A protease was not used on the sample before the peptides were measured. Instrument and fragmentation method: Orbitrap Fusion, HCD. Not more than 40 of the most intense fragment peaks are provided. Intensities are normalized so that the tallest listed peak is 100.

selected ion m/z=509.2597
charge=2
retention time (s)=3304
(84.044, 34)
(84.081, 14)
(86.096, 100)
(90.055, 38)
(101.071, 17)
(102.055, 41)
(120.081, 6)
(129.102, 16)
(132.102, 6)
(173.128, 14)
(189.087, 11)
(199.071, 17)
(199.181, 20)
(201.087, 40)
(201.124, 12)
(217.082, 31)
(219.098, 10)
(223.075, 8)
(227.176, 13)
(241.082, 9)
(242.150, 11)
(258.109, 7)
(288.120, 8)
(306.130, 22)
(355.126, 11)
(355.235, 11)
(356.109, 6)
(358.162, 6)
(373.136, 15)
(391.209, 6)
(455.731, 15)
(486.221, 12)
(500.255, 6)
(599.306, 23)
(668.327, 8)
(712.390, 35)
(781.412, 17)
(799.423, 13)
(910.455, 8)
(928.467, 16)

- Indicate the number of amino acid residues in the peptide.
  9 residues in total.

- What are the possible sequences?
  ILQEDISEA
Assignment confidence: 99%

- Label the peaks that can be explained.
  - 84.04: imm(E-H2O)
- 86.10: imm(L/I)
- 90.06: y1
- 101.07: imm(Q)
- 102.06: imm(E)
- 173.13: int(IS-CO)
- 189.09: int(SE-CO)
- 199.07: int(SE-H2O)
- 199.18: a2
- 201.09: y2-H2O
- 201.12: int(IS)
- 217.08: int(SE)
- 219.10: y2
- 227.18: b2
- 242.15: int(LQ)
- 258.11: int(QE)
- 288.12: y3-H2O
- 306.13: y3
- 355.13: int(QED-H2O)
- 355.24: b3
- 358.16: int(EDI)
- 373.14: int(QED)
- 486.22: int(LQED)
- 500.26: parent-H2O(2+)
- 599.31: b5
- 712.39: b6
- 781.41: b7-H2O
- 799.42: b7
- 910.46: b8-H2O
- 928.47: b8